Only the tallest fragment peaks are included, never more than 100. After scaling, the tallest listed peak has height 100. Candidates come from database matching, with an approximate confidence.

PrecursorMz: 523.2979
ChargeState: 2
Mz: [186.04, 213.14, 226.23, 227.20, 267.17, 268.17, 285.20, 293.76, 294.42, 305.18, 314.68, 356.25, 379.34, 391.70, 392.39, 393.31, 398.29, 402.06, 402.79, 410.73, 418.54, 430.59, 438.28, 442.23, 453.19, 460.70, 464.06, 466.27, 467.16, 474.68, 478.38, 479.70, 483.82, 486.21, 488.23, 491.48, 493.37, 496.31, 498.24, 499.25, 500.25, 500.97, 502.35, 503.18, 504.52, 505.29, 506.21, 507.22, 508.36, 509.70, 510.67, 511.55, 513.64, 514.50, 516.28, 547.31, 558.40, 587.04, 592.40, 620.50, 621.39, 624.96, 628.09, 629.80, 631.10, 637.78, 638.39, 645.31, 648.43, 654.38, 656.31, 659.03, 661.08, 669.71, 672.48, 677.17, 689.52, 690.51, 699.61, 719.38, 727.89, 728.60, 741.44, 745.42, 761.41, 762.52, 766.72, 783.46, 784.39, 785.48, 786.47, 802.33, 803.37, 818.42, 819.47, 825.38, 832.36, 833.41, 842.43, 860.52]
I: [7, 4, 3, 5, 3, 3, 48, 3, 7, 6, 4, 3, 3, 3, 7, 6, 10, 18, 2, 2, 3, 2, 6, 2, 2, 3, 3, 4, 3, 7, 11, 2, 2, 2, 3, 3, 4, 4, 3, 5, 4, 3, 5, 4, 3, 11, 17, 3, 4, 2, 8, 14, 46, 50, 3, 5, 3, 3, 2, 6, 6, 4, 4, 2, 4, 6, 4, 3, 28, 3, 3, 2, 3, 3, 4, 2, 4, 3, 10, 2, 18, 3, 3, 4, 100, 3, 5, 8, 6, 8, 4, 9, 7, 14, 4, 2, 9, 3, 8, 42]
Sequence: NAVITEITGK (prob. 99%)
Elemental formula: C45H80N12O16
Theoretical neutral mass: 1044.5815 Da
Bonds covered: 5 of 9
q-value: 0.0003
Precursor neutral mass: 1044.581 Da
Peaks accounted for:
* 305.18 = y3
* 547.31 = y5
* 648.43 = y6
* 761.41 = y7
* 860.52 = y8
* 186.04 = b2
* 285.20 = b3
* 398.29 = b4
* 499.25 = b5
* 741.44 = b7
* 267.17 = b3-H2O
* 514.50 = p-H2O^2
* 762.52 = y7 13C

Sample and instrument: Species listed for the study: Bathymodiolus thermophilus and Bathymodiolus azoricus. Experimental condition: material: gill tissue. The sample was digested using trypsin. Fragment tolerance: 0.5 m/z.